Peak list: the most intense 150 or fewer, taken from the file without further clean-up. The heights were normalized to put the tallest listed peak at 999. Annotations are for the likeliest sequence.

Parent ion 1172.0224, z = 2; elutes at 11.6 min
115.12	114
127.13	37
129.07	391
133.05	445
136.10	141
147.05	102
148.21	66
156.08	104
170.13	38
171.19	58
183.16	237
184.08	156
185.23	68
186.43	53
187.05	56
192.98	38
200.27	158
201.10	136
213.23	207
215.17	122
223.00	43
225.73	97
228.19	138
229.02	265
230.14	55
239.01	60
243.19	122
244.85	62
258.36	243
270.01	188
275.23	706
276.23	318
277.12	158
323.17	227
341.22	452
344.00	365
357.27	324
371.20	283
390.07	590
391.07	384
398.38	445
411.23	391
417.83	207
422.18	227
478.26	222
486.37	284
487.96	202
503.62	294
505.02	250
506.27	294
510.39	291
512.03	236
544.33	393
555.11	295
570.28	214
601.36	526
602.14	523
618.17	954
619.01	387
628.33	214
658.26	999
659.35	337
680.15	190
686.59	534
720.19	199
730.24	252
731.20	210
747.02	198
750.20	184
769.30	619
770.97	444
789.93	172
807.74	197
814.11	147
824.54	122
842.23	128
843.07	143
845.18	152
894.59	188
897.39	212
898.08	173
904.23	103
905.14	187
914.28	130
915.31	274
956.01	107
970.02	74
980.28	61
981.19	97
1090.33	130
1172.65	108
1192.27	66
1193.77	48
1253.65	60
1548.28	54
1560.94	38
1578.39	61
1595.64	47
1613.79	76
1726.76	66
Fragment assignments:
m/z 147.05: y1+ +K
m/z 275.23: y2+ +K
m/z 390.07: y3+ +D
m/z 544.33: y5+ +GP
m/z 601.36: y6+ +G
m/z 658.26: y7+ +G
m/z 229.02: b2+ +ID
m/z 618.17: b5+ +C(cam)DN
m/z 129.07: y1-H2O+
m/z 897.39: y9-NH3+
m/z 1595.64: y14-NH3+
m/z 371.20: b3-H2O+
m/z 842.23: b7-H2O+
m/z 136.10: imm(Y)
m/z 619.01: b5+ M+1
m/z 659.35: y7+ M+1
Top hit: IDC(cam)DNLEQYFMQQGGGPDKK (prob. 0.99)
Modifications: carbamidomethylation on C3 | Formula: C99H151N27O35S2 | Bond coverage: 8 of 19 | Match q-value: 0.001 | Observed mass: 2342.030 Da

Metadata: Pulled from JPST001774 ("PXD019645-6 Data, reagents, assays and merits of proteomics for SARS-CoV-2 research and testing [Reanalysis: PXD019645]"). Cell line lysates digested to peptides, analysed on an Orbitrap Fusion Lumos; includes stable isotope labelled and PRM assays; these runs are reprocessed search results. Protein digestion was performed with trypsin. Analysis was carried out on Orbitrap Fusion Lumos. MS2 resolution: low (0.5 m/z tolerance).